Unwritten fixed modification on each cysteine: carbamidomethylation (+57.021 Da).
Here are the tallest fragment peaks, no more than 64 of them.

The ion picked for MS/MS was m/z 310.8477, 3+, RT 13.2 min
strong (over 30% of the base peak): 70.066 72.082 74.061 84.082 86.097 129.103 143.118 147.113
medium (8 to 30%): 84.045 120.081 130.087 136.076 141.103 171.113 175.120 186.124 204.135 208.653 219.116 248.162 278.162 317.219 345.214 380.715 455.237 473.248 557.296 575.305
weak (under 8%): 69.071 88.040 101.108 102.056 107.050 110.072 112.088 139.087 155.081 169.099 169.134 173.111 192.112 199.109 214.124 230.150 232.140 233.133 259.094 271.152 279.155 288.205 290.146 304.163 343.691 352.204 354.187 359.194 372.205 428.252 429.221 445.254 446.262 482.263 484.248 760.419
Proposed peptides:
* AVGKEELGK (almost certain, 99%)
Calculated mass: 929.5182 Da | Precursor mass error: +3.3 ppm | Backbone bonds with an ion: 7 of 8 | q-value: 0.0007 | Protein match: Hypoxia up-regulated protein 1 (HYOU1, Q9Y4L1) | Species: Homo sapiens | Observed mass: 929.521 Da | Order not shown by the fragments: A1-V2
Peak annotations:
| m/z | ion |
|---|---|
| 147.113 | y1+ +K |
| 74.061 | y1++ |
| 204.135 | y2+ +G |
| 317.219 | y3+ +L |
| 446.262 | y4+ +E |
| 575.305 | y5+ +E |
| 352.204 | y6++ +K |
| 760.419 | y7+ +G |
| 380.715 | y7++ |
| 171.113 | b2+ +AV |
| 129.103 | y1-H2O+ |
| 130.087 | y1-NH3+ |
| 186.124 | y2-H2O+ |
| 428.252 | y4-H2O+ |
| 557.296 | y5-H2O+ |
| 279.155 | y5-H2O++ |
| 343.691 | y6-NH3++ |
| 372.205 | y7-NH3++ |
| 143.118 | a2+ |
| 259.094 | int EE |
| 72.082 | immonium V |
| 84.045 | immonium E-H2O |
| 84.082 | immonium K-NH3 |
| 86.097 | immonium L/I |
| 101.108 | immonium K |
| 102.056 | immonium E |

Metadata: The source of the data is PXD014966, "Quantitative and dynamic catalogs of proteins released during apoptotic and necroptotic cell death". Source organism: Homo sapiens. The protease used was trypsin. The fragments were produced by HCD.